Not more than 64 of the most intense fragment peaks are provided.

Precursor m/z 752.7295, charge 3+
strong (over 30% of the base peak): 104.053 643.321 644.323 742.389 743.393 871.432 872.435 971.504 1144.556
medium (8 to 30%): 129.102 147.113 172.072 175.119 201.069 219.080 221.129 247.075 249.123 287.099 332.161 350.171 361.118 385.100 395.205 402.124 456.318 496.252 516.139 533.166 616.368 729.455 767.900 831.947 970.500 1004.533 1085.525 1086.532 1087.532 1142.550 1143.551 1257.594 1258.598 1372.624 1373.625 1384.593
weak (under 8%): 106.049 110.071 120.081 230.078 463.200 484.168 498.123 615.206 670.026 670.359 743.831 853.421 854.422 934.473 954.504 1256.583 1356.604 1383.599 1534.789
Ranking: {"TFTMIKPDGVENGHIGGILEK": 0.90}
Modified residues: none | Precursor error: +2.1 ppm | Share of listed intensity explained: 22% | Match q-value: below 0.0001 | From protein: Nucleoside diphosphate kinase (ndk, F0RH61) | Protein positions: 6-26 | Precursor neutral mass: 2255.167 Da | Order taken from the database: T1-F2, M4-I5, P7-D8, V10-H14, G16-E20
Annotation: 104.053 is immonium M, 496.252 is b9(2+), 221.129 is a2, 129.102 is y1-H2O, 767.900 is y15(2+), 831.947 is y16(2+), 350.171 is b3, 249.123 is b2, 616.368 is y6, 1004.533 is y19(2+), 729.455 is y7, 147.113 is y1, 332.161 is b3-H2O, 670.359 is y19(3+) M+1, 463.200 is b4-H2O, 110.071 is immonium H, 120.081 is immonium F, 934.473 is b8, 1534.789 is y15, 670.026 is y19(3+)
Looks chimeric with: MDNGDVEVFTGYR (2+, m/z 751.84): 175.119 is y1, 247.075 is b2, 361.118 is b3, 395.205 is y3, 533.166 is b5, 643.321 is y5, 742.389 is y6, 871.432 is y7, 970.500 is y8, 1085.525 is y9, 1142.550 is y10

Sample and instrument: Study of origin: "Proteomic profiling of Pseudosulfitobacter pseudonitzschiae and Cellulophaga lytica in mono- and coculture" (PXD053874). The study covers Cellulophaga lytica and Pseudosulfitobacter pseudonitzschiae. The sample: material: cells from agar colonies; medium: RMAR agar (1.2% agar). The proteins were cleaved with trypsin. The peptide ions were fragmented by HCD; the mass spectrometer was Orbitrap Exploris 480.